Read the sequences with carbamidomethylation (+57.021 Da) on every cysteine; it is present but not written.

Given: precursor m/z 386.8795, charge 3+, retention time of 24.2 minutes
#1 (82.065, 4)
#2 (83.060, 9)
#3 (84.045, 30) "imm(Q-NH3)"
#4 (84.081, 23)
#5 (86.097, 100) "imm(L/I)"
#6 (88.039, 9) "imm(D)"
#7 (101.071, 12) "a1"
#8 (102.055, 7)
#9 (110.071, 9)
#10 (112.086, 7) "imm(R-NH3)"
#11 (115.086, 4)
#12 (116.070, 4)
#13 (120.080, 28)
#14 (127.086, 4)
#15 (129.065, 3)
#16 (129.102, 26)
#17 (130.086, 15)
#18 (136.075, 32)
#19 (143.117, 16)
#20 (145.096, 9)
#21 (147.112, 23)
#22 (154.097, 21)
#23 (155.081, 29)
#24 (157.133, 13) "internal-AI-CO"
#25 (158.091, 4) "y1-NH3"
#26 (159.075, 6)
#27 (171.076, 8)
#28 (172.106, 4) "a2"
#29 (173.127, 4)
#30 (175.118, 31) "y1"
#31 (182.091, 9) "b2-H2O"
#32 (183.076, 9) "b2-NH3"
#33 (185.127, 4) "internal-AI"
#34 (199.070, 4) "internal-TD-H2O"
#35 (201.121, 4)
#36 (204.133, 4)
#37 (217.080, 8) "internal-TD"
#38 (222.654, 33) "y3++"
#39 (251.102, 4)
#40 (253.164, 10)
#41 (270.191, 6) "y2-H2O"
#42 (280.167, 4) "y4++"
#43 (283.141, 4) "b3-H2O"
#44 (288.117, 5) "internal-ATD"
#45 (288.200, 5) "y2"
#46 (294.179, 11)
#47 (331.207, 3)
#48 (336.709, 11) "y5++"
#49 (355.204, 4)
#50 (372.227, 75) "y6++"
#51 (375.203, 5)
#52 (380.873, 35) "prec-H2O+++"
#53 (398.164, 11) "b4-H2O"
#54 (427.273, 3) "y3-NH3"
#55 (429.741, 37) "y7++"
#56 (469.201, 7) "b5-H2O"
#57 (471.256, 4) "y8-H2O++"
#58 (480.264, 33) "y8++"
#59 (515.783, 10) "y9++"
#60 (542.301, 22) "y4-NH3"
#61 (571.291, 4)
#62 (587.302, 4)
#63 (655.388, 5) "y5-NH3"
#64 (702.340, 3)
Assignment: QATDAIDRLR, confident
Modifications: none
Precursor error: +1.2 ppm
Explained intensity: 62%
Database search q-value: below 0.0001
Protein: Cell division protein FtsZ (PTTT1_LOCUS50652, A0A8J9TYS6)
Protein positions: 122-131
Organism: Phaeodactylum tricornutum
Neutral mass: 1157.617 Da

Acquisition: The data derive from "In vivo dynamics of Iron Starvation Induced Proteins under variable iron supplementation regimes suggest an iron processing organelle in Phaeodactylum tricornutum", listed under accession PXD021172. Organism(s): Phaeodactylum tricornutum. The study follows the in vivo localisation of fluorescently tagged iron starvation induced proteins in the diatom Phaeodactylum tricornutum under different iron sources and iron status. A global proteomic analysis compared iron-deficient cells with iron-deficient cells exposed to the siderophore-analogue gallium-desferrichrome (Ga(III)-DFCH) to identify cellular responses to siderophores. Sample details: material: cells. Protease for the digest: trypsin. Source instrument: Q Exactive Plus.